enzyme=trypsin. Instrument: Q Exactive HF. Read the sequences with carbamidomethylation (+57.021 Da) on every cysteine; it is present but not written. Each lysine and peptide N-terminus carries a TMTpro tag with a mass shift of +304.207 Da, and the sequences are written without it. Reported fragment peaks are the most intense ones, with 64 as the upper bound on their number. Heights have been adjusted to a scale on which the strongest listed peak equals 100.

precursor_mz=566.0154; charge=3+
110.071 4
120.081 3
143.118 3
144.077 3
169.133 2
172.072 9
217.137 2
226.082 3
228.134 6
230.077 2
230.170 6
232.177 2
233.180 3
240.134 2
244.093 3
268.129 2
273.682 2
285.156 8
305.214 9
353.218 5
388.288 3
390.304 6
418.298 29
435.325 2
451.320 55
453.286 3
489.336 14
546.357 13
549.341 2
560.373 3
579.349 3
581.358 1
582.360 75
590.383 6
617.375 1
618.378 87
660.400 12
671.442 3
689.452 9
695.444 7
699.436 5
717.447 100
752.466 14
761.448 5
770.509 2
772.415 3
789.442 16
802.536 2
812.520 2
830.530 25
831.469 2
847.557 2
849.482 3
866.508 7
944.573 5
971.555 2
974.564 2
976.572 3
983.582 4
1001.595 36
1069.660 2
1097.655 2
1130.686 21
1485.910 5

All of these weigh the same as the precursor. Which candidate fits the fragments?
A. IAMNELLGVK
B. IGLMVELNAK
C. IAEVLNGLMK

C

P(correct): 99%
Peak annotations:
144.077,int NG-CO
172.072,int NG
228.134,int LN
285.156,int LNG
305.214,cleaved tag
390.304,a1
418.298,b1
451.320,y1
489.336,b2
582.360,y2
590.383,a3
618.378,b3
689.452,a4
695.444,y3
699.436,b4-H2O
717.447,b4
752.466,y4
802.536,a5
812.520,b5-H2O
830.530,b5
849.482,y5-NH3
866.508,y5
944.573,b6
983.582,b7-H2O
1001.595,b7
1097.655,b8-NH3